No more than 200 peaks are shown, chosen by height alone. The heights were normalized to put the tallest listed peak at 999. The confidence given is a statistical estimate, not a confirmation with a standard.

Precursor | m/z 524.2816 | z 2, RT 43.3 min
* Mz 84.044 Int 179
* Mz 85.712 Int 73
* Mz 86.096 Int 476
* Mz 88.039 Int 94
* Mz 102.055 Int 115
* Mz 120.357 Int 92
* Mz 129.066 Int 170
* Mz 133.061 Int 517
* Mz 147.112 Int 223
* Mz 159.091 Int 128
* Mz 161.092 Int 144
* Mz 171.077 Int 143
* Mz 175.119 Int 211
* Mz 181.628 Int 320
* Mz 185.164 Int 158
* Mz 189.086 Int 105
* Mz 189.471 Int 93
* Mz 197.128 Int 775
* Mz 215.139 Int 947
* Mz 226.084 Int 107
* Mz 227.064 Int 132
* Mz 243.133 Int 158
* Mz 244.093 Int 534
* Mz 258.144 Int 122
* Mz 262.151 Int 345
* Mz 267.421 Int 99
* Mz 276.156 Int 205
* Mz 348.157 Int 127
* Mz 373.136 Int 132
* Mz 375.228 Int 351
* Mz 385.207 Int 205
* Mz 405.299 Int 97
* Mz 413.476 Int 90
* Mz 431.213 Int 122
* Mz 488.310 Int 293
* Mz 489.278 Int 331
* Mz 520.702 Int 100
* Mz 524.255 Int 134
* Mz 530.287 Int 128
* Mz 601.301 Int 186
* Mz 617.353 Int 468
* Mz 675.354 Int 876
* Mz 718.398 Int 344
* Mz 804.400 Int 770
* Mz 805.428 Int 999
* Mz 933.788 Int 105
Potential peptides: {"EISTELVEK": "confident, 99%"}
PTMs: none; Formula: C45H78N10O18; Intensity explained: 40%; Measured neutral mass: 1046.549 Da; Specificity: one end was not made by the enzyme; Residues whose order the peaks leave open: E1-I2
Peak annotations: 147.11: y1; 276.16: y2; 375.23: y3; 488.31: y4; 617.35: y5; 718.40: y6; 805.43: y7; 243.13: b2; 431.21: b4; 258.14: y2-H2O; 102.06: a1; 215.14: a2; 84.04: imm(E-H2O); 86.10: imm(L/I)

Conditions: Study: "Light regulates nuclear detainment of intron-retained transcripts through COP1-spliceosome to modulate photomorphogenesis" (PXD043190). Species: Arabidopsis thaliana. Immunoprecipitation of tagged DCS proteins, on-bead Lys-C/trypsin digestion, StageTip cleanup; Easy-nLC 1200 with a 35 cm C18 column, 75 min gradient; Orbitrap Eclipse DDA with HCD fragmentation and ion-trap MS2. Sample conditions: genotype: DCS1 overexpression (YFP tag); treatment: immunoprecipitation bait DCS1 (YFP tag). Digestion was done with trypsin. The method of fragmentation was HCD.